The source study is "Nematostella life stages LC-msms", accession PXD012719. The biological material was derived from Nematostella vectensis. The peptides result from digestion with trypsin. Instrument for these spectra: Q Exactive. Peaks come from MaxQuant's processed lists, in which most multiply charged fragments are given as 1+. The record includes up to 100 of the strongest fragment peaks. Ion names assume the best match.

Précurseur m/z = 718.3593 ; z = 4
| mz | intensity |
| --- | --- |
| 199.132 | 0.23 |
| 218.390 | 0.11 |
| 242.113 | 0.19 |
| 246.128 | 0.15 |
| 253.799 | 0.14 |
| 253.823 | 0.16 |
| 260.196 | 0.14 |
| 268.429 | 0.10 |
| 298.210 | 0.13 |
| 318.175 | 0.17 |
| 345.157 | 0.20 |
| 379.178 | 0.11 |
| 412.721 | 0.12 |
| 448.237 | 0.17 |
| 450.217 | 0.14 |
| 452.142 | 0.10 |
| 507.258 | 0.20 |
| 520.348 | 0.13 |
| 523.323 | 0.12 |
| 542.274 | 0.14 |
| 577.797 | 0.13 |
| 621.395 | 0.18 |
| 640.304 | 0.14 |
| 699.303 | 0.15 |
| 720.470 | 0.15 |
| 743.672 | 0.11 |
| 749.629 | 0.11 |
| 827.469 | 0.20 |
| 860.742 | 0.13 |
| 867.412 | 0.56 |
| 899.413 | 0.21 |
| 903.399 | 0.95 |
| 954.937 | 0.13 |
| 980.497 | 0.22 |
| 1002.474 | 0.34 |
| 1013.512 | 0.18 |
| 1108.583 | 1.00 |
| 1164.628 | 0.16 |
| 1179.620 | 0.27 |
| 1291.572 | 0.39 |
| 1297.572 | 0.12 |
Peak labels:
m/z 318.175: y3
m/z 699.303: y6
m/z 903.399: y8
m/z 1002.474: y9
m/z 1291.572: y12
m/z 899.413: b12
m/z 1013.512: y21-NH3++
m/z 242.113: b3-H2O
Call: TSAPGGGSAAAAIAAIGAALGTMVGFMSYGNK [tentative]